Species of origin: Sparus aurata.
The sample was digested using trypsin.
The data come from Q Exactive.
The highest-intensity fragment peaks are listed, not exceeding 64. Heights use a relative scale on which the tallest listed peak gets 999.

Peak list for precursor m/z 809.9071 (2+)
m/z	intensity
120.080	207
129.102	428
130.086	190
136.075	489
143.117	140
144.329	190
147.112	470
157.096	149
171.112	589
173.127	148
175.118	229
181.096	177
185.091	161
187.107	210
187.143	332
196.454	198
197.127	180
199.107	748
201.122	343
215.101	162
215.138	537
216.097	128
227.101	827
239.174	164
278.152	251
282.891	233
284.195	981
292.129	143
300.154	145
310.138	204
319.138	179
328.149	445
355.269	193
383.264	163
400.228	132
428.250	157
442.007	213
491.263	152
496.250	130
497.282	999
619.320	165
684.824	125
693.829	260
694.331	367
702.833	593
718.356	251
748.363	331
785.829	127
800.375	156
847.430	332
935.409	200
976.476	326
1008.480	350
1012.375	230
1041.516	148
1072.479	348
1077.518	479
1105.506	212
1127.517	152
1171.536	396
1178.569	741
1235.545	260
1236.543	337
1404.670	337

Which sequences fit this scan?
ITPETTEVEQNVMK
Probability correct: 0.99
Alternative assignments: nothing close

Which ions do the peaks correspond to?
284.195 a3 | 1178.569 y10 | 702.833 y12^2+ | 215.138 b2 | 1077.518 y9 | 147.112 y1 | 328.149 internal TPE | 129.102 y1-H2O | 694.331 y12-H2O^2+ iso1 | 1404.670 y12 | 187.143 a2 | 847.430 y7 | 748.363 y6 | 976.476 y8 | 693.829 y12-H2O^2+ | 278.152 y2 | 310.138 internal TPE-H2O | 130.086 y1-NH3 | 197.127 b2-H2O | 619.320 y5 | 491.263 y4

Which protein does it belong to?
Si:dkey-267n13.1 (zgc:110239, A0A671UJQ7), residues 88 to 101.

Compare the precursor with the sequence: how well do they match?
With a calculated m/z of 809.9033, the error comes to +4.7 ppm.